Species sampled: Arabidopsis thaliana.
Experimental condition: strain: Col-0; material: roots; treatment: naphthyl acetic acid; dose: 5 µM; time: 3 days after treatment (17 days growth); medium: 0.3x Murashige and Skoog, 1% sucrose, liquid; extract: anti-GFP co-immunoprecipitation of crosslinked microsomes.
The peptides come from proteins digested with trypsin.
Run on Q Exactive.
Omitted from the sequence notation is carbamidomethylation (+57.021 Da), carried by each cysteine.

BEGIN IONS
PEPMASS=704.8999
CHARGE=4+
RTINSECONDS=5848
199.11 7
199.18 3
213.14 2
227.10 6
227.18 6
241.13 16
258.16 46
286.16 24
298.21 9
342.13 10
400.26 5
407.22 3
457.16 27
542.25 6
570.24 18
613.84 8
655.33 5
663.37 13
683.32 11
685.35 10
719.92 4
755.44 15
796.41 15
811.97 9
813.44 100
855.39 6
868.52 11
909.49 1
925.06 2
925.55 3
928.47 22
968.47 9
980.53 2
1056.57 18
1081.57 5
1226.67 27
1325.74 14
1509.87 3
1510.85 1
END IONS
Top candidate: WVLPEDDLILLAIVGIKDPCRPGVK 99%
Chemical formula: C130H214N32O35S
Calculated monoisotopic mass: 2815.5670 Da
Error: +1.2 ppm
Share of listed intensity explained: 91%
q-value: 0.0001
Precursor neutral mass: 2815.570 Da
Order not fixed by the main ion series: W1-V2, L3-D7, G15-I16, P19-R21, P22-K25
Fragment ions: 400.26 (y4), 813.44 (y7), 407.22 (y7^2), 928.47 (y8), 1056.57 (y9), 1226.67 (y11), 613.84 (y11^2), 1325.74 (y12), 663.37 (y12^2), 719.92 (y13^2), 1509.87 (y14), 755.44 (y14^2), 811.97 (y15^2), 868.52 (y16^2), 925.06 (y17^2), 286.16 (b2), 855.39 (b7), 968.47 (b8), 1081.57 (b9), 796.41 (y7-NH3), 258.16 (a2), 199.11 (int PE-CO), 199.18 (int LI-CO), 227.10 (int PE), 227.18 (int LI), 298.21 (int LLA), 342.13 (int PED), 457.16 (int PEDD), 570.24 (int PEDDL), 683.32 (int PEDDLI), 925.55 (y17^2+i)